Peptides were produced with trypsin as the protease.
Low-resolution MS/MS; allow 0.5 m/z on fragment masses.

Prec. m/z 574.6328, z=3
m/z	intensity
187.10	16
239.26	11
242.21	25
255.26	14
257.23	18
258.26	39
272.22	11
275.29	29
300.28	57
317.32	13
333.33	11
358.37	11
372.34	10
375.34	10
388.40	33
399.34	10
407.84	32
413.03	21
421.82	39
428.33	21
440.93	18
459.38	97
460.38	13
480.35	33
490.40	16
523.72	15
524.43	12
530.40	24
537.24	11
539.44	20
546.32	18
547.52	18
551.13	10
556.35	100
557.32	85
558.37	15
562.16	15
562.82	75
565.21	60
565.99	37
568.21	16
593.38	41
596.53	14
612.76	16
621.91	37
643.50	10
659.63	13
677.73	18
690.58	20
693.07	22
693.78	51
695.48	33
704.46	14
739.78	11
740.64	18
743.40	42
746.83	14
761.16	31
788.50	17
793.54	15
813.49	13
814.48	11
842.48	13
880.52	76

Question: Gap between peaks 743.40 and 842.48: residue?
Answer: A residue mass of 99.07, that of valine (V), matches the observed gap of 99.08.

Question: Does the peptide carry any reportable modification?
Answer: Modifications to report: none.

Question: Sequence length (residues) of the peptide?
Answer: It has 15 residues.

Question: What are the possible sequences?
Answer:
- TNHYNIVSSLLFGEK (confidence 99%)

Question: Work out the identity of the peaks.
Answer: 333.33: y3, 372.34: b6 2+, 421.82: b7 2+, 440.93: y8 2+, 480.35: y4, 490.40: y9 2+, 565.21: b10 2+, 593.38: y5, 621.91: b11 2+, 695.48: b12 2+, 743.40: b6, 788.50: b14 2+, 793.54: y7, 842.48: b7, 880.52: y8

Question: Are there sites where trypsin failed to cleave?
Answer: Zero.

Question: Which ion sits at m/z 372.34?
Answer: The identity of the m/z 372.34 peak is b6 2+: the first 6 residues (TNHYNI), charge 2+.